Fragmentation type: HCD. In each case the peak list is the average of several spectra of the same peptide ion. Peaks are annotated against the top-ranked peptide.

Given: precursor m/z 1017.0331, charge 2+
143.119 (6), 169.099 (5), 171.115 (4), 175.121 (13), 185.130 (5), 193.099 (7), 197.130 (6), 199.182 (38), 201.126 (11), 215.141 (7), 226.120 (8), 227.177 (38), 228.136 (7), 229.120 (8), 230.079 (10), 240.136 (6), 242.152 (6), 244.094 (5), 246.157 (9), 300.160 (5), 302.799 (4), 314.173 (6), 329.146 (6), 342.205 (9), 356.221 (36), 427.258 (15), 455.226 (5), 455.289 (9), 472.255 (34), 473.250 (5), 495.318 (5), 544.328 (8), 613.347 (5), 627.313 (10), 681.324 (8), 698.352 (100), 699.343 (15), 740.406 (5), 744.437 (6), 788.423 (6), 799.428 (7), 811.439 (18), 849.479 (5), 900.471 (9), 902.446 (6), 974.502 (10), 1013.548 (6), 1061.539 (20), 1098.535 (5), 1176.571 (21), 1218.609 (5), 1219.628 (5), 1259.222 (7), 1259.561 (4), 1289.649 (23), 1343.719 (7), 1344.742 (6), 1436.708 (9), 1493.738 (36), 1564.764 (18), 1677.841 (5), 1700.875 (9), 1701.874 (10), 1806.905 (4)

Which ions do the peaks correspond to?
y2 +RA = 246.16, y4 +PE = 472.26, y6 +PE = 698.35, y7 +I = 811.44, y8 +Y = 974.50, y9 +S = 1061.54, y10 +D = 1176.57, y11 +L = 1289.65, y12 +F = 1436.71, y13 +G = 1493.74, y14 +A = 1564.76, y15 +L = 1677.84, y16 +E = 1806.91, b2 +IL = 227.18, b3 +E = 356.22, b7 = 744.44, y4-NH3 = 455.23, y6-NH3 = 681.32, a2 = 199.18, internal LA = 185.13, internal LD-CO = 201.13, internal LD = 229.12, internal LAG = 242.15, internal ELA = 314.17, internal LELA = 427.26, y4 M+1 = 473.25

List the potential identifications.
ILELAGFLDSYIPEPERA (almost certain, 99%)

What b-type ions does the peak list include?
b2, b3 and b7.